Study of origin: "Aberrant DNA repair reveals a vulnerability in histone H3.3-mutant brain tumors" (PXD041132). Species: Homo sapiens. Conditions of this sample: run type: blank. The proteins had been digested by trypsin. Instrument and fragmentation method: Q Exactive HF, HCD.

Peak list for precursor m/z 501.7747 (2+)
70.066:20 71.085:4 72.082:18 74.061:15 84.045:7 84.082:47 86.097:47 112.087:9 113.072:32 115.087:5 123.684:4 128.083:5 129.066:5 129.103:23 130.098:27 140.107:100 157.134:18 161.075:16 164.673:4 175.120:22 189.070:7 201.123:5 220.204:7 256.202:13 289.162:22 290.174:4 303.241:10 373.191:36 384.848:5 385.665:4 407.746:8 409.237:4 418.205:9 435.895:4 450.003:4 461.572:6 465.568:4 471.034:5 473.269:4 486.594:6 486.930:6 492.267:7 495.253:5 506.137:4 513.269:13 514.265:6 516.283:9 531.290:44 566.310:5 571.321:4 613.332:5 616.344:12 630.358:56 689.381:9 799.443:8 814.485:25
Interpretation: GMK[Propionyl]VIENR
Certainty: 0.90
Other contenders: none found
Chemical formula: C42H75N13O13S; Calculated mass: 1001.5328 Da; Error: +2.0 ppm; Backbone bonds with an ion: 7 of 7; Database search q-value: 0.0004; Observed mass: 1001.535 Da
Assigned peaks: [(72.082, "V immonium"), (84.045, "E-18 immonium"), (86.097, "L/I immonium"), (112.087, "R-17 immonium"), (161.075, "a2"), (175.120, "y1"), (189.070, "b2"), (289.162, "y2"), (373.191, "b3"), (407.746, "y6(2+)"), (418.205, "y3"), (473.269, "y7(2+)"), (514.265, "y4-17"), (531.290, "y4"), (613.332, "y5-17"), (630.358, "y5"), (814.485, "y6")]